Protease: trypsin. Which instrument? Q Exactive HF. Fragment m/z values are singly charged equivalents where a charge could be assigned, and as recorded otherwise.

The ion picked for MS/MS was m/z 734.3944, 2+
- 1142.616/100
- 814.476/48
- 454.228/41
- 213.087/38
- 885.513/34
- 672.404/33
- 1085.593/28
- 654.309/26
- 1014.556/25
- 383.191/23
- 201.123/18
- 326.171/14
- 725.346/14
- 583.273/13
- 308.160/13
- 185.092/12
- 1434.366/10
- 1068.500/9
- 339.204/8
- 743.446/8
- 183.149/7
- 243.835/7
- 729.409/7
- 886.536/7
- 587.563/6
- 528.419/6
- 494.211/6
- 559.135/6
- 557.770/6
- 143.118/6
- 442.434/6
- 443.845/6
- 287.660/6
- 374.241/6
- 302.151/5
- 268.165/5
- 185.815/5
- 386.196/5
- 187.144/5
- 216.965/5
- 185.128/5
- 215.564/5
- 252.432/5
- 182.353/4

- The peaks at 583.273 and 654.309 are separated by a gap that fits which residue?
  That is a gap of 71.036, so it matches alanine (A) (residue mass 71.037).

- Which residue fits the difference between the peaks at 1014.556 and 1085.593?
  Gap: 71.037 | Match: alanine (A) | Residue mass: 71.037

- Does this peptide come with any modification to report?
  No, none.

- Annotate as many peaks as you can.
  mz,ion
374.24,y3 +QVK
672.40,y7
743.45,y8 +A
814.48,y9 +A
885.51,y10 +A
1014.56,y11 +E
1085.59,y12 +A
1142.62,y13 +G
213.09,b2 +DP
326.17,b3 +L
383.19,b4 +G
454.23,b5 +A
583.27,b6 +E
654.31,b7 +A
725.35,b8 +A
308.16,b3-H2O
185.09,a2
185.13,internal-AL
268.17,internal-PLG
339.20,internal-PLGA

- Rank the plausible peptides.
  1. DPLGAEAAAGALGQVK (confidence 99%)

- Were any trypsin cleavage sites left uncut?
  No missed cleavages.

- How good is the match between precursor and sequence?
  The computed m/z is 734.3937; the error is therefore +0.9 ppm.

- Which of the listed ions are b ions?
  b2, b3, b4, b5, b6, b7 and b8.

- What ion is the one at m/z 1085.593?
  m/z 1085.593 is labelled y12, which refers to the last 12 residues (AEAAAGALGQVK), charge 1+.